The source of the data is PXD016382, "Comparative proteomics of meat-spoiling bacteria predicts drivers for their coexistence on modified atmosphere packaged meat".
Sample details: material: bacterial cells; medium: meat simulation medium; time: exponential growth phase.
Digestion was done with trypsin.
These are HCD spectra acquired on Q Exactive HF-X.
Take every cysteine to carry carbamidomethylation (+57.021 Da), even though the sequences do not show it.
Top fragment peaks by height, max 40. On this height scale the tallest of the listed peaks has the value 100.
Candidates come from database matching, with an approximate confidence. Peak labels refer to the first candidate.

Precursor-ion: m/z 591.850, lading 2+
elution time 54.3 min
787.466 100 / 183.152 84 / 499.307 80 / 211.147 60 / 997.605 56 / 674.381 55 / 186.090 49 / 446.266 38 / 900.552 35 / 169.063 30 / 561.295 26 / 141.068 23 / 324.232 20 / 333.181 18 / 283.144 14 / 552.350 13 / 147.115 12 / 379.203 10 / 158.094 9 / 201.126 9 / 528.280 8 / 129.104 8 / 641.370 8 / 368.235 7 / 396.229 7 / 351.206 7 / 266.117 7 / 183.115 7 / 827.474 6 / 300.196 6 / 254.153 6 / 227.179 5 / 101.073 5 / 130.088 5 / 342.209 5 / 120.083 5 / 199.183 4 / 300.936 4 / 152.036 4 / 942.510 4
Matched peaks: y1-H2O (129.10), y1-NH3 (130.09), y1 (147.12), a2 (158.09), b2-NH3 (169.06), PL-CO internal (183.15), b2 (186.09), LL-CO internal (199.18), PL internal (211.15), LL internal (227.18), b3-NH3 (266.12), b3 (283.14), PLL internal (324.23), y3 (333.18), LLD internal (342.21), a4 (368.24), b4-NH3 (379.20), b4 (396.23), y4 (446.27), y9++ (499.31), PLLLD internal (552.35), y5 (561.30), y6 (674.38), y7 (787.47), y8 (900.55), y9 (997.61)
Peptide: ANPLLLDLGEK - 0.99
Monoisotopic mass: 1181.6656 Da; Cleavages seen: 8 of 10; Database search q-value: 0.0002; Protein match: DUF1642 domain-containing protein (RAK27_05600, A0AAW9K192); Residues: 181-191; Protein's organism: Carnobacterium maltaromaticum; Precursor neutral mass: 1181.685 Da